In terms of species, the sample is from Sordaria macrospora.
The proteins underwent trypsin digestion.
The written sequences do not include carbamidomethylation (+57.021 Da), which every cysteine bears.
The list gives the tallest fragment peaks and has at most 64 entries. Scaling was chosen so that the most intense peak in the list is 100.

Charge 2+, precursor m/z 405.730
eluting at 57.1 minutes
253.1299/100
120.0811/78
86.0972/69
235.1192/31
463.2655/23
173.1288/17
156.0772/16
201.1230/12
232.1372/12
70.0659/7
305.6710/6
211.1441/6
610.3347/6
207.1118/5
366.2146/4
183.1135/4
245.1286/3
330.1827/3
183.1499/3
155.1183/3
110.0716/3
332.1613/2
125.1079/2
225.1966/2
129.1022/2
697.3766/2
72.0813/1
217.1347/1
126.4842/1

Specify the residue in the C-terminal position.
Histidine [H].

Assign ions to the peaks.
156.08 is y1 +H | 253.13 is y2 +P | 366.21 is y3 +L | 463.27 is y4 +P | 232.14 is y4(2+) | 610.33 is y5 +F | 305.67 is y5(2+) | 697.38 is y6 +S | 201.12 is b2 +LS | 235.12 is y2-H2O | 183.11 is b2-H2O | 330.18 is b3-H2O | 173.13 is a2 | 183.15 is internal-PL-CO | 211.14 is internal-PL | 217.13 is internal-FP-CO | 245.13 is internal-FP | 332.16 is internal-SFP | 70.07 is P immonium | 86.10 is L/I immonium | 110.07 is H immonium | 120.08 is F immonium

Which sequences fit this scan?
LSFPLPH
Estimated confidence: 99%
Other contenders: nothing close